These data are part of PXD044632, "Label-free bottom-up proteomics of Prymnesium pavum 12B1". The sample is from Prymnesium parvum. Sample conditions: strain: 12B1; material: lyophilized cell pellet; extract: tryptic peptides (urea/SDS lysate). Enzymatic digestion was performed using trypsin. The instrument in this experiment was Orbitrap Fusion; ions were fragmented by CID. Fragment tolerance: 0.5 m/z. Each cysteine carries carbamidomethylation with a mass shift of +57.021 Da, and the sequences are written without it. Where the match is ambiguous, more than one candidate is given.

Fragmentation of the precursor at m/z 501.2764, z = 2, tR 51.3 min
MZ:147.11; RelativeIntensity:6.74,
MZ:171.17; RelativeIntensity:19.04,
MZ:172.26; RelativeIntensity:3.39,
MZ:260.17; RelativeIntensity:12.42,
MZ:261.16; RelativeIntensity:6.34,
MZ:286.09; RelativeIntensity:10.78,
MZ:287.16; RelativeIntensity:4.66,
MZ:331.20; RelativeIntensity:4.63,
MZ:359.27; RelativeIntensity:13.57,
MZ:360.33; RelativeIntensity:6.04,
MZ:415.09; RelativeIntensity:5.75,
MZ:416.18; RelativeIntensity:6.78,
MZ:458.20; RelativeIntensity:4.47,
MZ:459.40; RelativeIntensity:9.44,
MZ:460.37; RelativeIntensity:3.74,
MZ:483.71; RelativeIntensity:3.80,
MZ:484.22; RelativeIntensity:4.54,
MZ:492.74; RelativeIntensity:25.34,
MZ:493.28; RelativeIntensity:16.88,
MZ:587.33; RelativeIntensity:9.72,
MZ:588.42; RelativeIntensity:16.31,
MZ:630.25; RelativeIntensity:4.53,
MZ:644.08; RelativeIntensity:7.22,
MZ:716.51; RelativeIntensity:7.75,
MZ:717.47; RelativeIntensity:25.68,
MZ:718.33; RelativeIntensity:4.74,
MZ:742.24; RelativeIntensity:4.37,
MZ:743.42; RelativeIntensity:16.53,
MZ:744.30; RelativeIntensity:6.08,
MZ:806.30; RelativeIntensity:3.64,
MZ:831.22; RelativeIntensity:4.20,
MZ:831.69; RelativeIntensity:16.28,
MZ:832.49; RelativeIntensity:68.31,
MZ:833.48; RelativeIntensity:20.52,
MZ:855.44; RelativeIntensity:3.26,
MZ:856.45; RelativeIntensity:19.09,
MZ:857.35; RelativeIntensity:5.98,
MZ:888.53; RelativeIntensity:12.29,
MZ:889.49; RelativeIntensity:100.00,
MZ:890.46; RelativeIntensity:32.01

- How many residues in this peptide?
  Peptide length = 9 residues.

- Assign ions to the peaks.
  171.17 → b2
359.27 → y3
260.17 → y2
888.53 → y8
286.09 → b3
587.33 → y5
716.51 → y6
416.18 → y7 2+
147.11 → y1
415.09 → b4
458.20 → y4
742.24 → b7
855.44 → b8

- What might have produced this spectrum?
  1) IGDEEVVIK | 0.99

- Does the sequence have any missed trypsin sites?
  Count: 0.

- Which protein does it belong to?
  Succinate--CoA ligase [ADP-forming] subunit beta, mitochondrial (AB1Y20_012621, A0AB34IL53), residues 56 to 64.

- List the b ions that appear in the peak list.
  b2, b3, b4, b7 and b8.

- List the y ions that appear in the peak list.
  y1, y2, y3, y4, y5, y6, y7 and y8.